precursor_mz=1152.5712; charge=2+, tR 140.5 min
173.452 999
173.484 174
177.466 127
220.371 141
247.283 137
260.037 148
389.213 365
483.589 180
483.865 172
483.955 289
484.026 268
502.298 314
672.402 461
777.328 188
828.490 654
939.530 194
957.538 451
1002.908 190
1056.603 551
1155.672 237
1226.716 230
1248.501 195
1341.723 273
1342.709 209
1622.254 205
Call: TGSLTDSDWDAVVEGVGIIGNAK (90%)
PTMs: none | Formula: C99H158N26O37 | Calculated monoisotopic mass: 2303.1281 Da | Matched intensity: 53% | Backbone bonds with an ion: 10 of 22 | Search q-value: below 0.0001 | Protein match: Replicative DNA helicase (dnaB, C0CUJ6) | Species: [Clostridium] asparagiforme | Order not shown by the fragments: T1-D8, G15-V16, G17-I18, G20-K23
Peak identities:
173.452 999 unknown
173.484 174 unknown
177.466 127 unknown
220.371 141 unknown
247.283 137 unknown
260.037 148 unknown
389.213 365 y4+
483.589 180 unknown
483.865 172 unknown
483.955 289 unknown
484.026 268 unknown
502.298 314 y5+
672.402 461 y7+
777.328 188 b8+
828.490 654 y9+
939.530 194 y10-H2O+
957.538 451 y10+
1002.908 190 unknown
1056.603 551 y11+
1155.672 237 y12+
1226.716 230 y13+
1248.501 195 unknown
1341.723 273 y14+
1342.709 209 unknown
1622.254 205 unknown

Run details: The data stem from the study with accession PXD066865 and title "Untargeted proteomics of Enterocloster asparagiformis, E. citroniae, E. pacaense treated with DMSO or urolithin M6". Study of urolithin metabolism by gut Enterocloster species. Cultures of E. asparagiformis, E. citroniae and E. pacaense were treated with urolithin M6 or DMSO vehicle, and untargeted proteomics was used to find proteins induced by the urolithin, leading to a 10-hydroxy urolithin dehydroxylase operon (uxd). Conditions of this sample: material: cell lysate; treatment: vehicle (DMSO); time: 4 h. The proteins underwent trypsin digestion. Tandem mass spectra were obtained on Orbitrap Fusion.